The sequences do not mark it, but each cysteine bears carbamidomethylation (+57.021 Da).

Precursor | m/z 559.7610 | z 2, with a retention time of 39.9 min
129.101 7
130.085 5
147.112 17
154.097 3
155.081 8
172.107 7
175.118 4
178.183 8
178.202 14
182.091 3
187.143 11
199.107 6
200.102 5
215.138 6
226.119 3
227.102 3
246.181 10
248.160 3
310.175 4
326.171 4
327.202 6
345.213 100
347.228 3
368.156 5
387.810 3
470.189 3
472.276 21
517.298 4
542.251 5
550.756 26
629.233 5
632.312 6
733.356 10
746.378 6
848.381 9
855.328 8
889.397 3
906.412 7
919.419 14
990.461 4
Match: QAADTCPEVK
How sure: very high, 99%
Calculated monoisotopic mass: 1117.5074 Da
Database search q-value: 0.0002
Order not fixed by the main ion series: P7-E8
Peak labels:
m/z 147.11: y1
m/z 246.18: y2
m/z 472.28: y4
m/z 632.31: y5
m/z 733.36: y6
m/z 848.38: y7
m/z 919.42: y8
m/z 990.46: y9
m/z 200.10: b2
m/z 129.10: y1-18
m/z 130.09: y1-17
m/z 182.09: b2-18
m/z 368.16: b4-18
m/z 470.19: b5-17
m/z 629.23: b6-18
m/z 855.33: b8-18
m/z 172.11: a2
m/z 550.76: precursor-18^2
m/z 199.11: int(PE-28)
m/z 227.10: int(PE)
m/z 326.17: int(PEV)

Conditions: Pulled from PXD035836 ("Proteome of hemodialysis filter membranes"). This sample is of Homo sapiens origin. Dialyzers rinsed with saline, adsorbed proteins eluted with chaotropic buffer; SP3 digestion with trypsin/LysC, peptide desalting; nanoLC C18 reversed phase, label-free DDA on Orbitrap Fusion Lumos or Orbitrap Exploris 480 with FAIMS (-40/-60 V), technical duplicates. Experimental condition: material: hemodialysis membrane eluate; clinical group: end stage renal disease; treatment: hemodialysis; extract: chaotropic buffer elution; method: Orbitrap Fusion Lumos. Digestion enzyme: trypsin. Peptides were fragmented with HCD.